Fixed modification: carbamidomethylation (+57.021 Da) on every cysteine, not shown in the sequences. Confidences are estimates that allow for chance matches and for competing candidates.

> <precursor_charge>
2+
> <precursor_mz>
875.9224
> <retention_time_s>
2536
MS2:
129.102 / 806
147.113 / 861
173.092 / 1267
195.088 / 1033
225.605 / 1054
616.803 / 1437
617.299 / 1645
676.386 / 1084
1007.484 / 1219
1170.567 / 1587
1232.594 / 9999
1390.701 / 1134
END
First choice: ATSTSAPQSEDSDILTK [90%]
Modified residues: none; Molecular formula: C71H119N19O32; Theoretical neutral mass: 1749.8269 Da; Explained intensity: 79%; Protein match: RNA helicase (A0A3Q7FTZ2); Position in protein: 74-90; Organism: Solanum lycopersicum; Termini: one end was not made by the enzyme; Stretches of unproven order: A1-T2, S3-A6, P7-Q8, S9-D11, S12-T16
Fragment assignments: 129.102 [y(1)-H2O] | 147.113 [y(1)] | 173.092 [b(2)] | 616.803 [y(11)^2] | 617.299 [y(11)^2 iso1] | 676.386 [y(6)] | 1007.484 [y(9)] | 1232.594 [y(11)]

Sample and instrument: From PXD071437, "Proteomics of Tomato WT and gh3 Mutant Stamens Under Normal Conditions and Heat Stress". Sample source (organism): Solanum lycopersicum. The proteins were cleaved with trypsin. Instrument used: Q Exactive.